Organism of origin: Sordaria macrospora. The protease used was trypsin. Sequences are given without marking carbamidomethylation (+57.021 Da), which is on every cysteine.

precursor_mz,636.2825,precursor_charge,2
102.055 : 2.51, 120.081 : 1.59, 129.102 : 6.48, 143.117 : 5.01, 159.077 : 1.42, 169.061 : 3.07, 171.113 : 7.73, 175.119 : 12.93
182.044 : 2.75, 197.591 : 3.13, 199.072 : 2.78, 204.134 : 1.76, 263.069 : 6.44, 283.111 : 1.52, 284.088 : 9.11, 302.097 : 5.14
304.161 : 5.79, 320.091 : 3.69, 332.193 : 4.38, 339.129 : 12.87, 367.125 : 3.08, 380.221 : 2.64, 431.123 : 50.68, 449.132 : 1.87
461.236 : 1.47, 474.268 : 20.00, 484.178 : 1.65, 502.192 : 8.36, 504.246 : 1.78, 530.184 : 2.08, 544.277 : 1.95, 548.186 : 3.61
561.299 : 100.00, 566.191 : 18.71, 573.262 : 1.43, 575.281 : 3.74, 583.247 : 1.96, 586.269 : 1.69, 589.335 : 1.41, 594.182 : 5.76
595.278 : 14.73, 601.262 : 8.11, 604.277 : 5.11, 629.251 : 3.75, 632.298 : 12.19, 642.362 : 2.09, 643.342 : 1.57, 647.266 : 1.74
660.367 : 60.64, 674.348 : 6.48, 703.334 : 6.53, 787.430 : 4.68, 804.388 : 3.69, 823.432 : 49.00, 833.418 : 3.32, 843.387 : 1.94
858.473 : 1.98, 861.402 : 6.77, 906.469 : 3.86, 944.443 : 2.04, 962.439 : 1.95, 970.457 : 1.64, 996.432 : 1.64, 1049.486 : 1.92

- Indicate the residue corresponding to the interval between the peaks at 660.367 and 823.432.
  A residue mass of 163.063, that of tyrosine (Y), matches the observed gap of 163.065.

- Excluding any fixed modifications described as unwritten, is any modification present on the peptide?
  Yes, it has oxidation on M4.

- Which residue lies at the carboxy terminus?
  R (arginine).

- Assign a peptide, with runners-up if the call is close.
  EGDM(ox)YVSGLER, probability 0.99

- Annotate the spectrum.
  m/z 102.055: a1
m/z 143.117: internal GL-CO
m/z 159.077: a2
m/z 169.061: b2-H2O
m/z 171.113: internal GL
m/z 175.119: y1
m/z 263.069: internal DM(ox)
m/z 284.088: b3-H2O
m/z 302.097: b3
m/z 304.161: y2
m/z 320.091: internal GDM(ox)
m/z 431.123: b4-H2O
m/z 449.132: b4
m/z 474.268: y4
m/z 544.277: y5-NH3
m/z 561.299: y5
m/z 594.182: b5-H2O
m/z 642.362: y6-H2O
m/z 643.342: y6-NH3
m/z 647.266: b6-CH4SO
m/z 660.367: y6
m/z 823.432: y7
m/z 906.469: y8-CH4SO
m/z 970.457: y8

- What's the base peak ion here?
  Ion: y5. m/z: 561.299. Corresponds to the last 5 residues (SGLER), charge 1+.

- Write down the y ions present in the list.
  y1, y2, y4, y5, y6, y7 and y8.

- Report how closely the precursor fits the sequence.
  From the calculated m/z, 636.2823, an error of +0.4 ppm follows.

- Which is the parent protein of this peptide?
  EKC/KEOPS complex subunit BUD32 (SMACR_07583, A0A8S8ZHZ3), residues 132 to 142.